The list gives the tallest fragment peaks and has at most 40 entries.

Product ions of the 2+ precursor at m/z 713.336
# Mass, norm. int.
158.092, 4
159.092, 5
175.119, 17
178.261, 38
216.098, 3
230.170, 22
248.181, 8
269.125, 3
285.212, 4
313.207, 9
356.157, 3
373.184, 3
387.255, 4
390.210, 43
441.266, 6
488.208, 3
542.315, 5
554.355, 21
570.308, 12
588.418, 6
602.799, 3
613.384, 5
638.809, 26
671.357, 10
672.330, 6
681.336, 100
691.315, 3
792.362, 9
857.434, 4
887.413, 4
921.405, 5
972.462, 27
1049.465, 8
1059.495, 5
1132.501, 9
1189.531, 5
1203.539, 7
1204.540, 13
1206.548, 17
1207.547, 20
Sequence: [+229.1629]-M[+15.9949]QETWDSQR [0.99]
Elemental formula: C56[13C]4H93N16[15N]O21S
Intensity explained: 57%
Cleavages seen: 6 of 8
From protein: Caspase-8 (Casp8, B2CMK5)
Protein positions: 208-216
Labelled peaks:
681.336  prec-CH4SO²⁺
390.210  y3
972.462  b6-CH4SO
230.170  intact tag
175.119  y1
570.308  b3-CH4SO
671.357  b4-CH4SO
792.362  y6
1049.465  y8
441.266  b2-CH4SO
159.092  imm. W
1059.495  b7-CH4SO
921.405  y7
857.434  b5-CH4SO
158.092  y1-NH3
691.315  y5
488.208  y4-NH3
373.184  y3-NH3

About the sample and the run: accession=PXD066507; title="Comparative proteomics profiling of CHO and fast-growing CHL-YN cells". Taxon: Cricetulus griseus. The sample: tmt channels: CHO-K1-IgG cells, CHL-YN-IgG cells, lung tissue (triplicates); fraction: 23. Protease: trypsin. Fragment spectra were generated by HCD and measured on Orbitrap Fusion Lumos.